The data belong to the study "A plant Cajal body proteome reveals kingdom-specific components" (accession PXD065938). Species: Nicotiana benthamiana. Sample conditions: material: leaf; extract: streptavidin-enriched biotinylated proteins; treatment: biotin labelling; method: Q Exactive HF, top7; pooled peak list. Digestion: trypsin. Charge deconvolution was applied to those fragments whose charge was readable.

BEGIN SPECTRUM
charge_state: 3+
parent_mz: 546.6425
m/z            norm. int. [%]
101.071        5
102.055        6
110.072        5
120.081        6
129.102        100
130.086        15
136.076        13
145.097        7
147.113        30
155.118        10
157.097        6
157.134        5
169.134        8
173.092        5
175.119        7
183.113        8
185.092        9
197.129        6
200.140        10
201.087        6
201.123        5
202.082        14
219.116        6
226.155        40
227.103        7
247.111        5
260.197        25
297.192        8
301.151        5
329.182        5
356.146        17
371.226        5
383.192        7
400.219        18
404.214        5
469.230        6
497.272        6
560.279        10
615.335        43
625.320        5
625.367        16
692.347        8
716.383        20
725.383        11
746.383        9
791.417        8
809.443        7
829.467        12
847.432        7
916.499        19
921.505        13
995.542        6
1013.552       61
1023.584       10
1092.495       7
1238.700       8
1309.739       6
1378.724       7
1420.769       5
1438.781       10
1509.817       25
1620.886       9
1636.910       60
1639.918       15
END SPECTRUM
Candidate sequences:
* KAEAPKPSLTPEEIK: 0.99
Mods: none
Matched intensity: 69%
Bonds covered: 12 of 14
Neutral mass: 1636.906 Da
Order not fixed by the main ion series: P11-E13
What each peak is: y1-18 129.10, y9 1013.55, y5 615.34, int PK 226.16, y1 147.11, y14 1509.82, y2 260.20, y6 716.38, y8 916.50, b4 400.22, int PEE 356.15, b6 625.37, y1-17 130.09, y7 829.47, b2 200.14, y13 1438.78, b10 1023.58, int PS 185.09, b2-17 183.11, int APK 297.19, y11 1238.70, b13 1378.72, int PE 227.10, b4-17 383.19, y9-18 995.54, int AE 201.09, int PS-28 157.10, y12 1309.74, E immonium 102.06, int PEEI 469.23, b5 497.27, int AE-28 173.09, int PSLTPE 625.32, y3-18 371.23, y13-18 1420.77, b3 329.18, int SL 201.12